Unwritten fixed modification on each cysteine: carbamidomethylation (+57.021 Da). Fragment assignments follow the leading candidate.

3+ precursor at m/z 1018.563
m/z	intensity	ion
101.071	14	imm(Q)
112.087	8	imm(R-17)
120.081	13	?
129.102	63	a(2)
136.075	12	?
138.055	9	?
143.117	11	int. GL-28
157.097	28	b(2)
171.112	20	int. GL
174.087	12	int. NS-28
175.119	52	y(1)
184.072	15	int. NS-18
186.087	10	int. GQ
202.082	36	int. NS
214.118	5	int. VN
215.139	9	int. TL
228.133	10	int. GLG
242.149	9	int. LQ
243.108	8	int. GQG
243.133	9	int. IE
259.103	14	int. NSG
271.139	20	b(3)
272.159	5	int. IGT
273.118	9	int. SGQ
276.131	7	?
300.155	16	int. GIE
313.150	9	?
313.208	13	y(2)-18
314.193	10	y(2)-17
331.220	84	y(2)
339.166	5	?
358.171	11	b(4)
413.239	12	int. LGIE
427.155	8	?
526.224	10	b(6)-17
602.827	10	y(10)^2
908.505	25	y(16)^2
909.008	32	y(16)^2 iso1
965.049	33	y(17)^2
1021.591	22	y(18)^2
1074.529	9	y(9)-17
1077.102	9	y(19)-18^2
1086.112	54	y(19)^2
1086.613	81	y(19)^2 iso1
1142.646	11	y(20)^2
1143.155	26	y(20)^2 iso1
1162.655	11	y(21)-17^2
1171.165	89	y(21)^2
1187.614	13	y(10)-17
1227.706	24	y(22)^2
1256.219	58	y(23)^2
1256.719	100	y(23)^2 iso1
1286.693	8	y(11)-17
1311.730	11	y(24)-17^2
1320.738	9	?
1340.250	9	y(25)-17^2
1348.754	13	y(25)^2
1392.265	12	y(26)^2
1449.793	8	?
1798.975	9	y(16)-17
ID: GVNSGQGLGIEIIGTLQLVLCVLATTDRR (high)
Modified residues: only the fixed ones | Molecular formula: C131H229N39O42S | Intensity explained: 94% | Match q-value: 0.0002 | Protein match: Aquaporin-1 (Aqp1, P29975) | Species: Rattus norvegicus | Observed mass: 3052.667 Da | Residues the ladder does not order: G1-V2, G5-Q6, G14-V19, L20-D27

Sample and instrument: The sample under study is from Rattus norvegicus. Protein digestion was performed with trypsin.